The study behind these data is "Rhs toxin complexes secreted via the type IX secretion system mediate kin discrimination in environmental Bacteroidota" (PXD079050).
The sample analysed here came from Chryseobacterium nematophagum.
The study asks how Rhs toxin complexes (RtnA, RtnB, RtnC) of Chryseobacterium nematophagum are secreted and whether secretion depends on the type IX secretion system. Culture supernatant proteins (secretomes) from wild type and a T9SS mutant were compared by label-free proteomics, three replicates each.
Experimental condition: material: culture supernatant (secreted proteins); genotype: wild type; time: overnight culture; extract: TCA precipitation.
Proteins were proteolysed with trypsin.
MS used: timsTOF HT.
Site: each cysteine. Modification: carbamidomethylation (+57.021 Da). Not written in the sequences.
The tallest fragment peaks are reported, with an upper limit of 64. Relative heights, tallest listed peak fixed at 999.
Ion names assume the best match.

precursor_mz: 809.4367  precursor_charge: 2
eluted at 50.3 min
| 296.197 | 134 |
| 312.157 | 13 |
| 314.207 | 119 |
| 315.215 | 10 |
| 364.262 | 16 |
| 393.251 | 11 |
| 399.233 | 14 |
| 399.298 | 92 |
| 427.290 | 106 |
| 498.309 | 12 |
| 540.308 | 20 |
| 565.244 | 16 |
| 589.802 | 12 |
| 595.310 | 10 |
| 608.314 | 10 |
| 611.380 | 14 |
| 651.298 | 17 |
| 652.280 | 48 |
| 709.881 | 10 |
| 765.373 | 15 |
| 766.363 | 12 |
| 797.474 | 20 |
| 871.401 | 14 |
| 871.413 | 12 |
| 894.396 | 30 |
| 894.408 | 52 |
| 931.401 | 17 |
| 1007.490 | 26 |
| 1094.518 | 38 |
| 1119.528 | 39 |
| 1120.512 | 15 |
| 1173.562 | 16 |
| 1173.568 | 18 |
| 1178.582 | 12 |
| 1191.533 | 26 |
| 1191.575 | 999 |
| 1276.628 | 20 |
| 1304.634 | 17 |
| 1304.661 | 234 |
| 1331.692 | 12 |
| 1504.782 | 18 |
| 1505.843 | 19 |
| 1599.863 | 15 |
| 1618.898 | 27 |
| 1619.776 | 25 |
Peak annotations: 296.197 b3-H2O, 314.207 b3, 399.298 a4, 427.290 b4, 540.308 int. PSLQ[Deamidated]L, 565.244 y5, 611.380 b6, 652.280 y6, 765.373 y7, 894.408 y8, 1007.490 y9, 1094.518 y10, 1173.562 y11-H2O, 1191.575 y11, 1304.661 y12, 1504.782 y14
Candidate sequences: {"ISILPSLQ[Deamidated]LSQ[Deamidated]DSSK": "very strong, 99%"}
Modifications: deamidation on Q8 and deamidation on Q11; Elemental formula: C70H120N16O27; Theoretical neutral mass: 1616.8509 Da; Precursor error: +4.9 ppm; Bonds covered: 9 of 14; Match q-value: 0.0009; Order not shown by the fragments: S2-I3, Q11-K15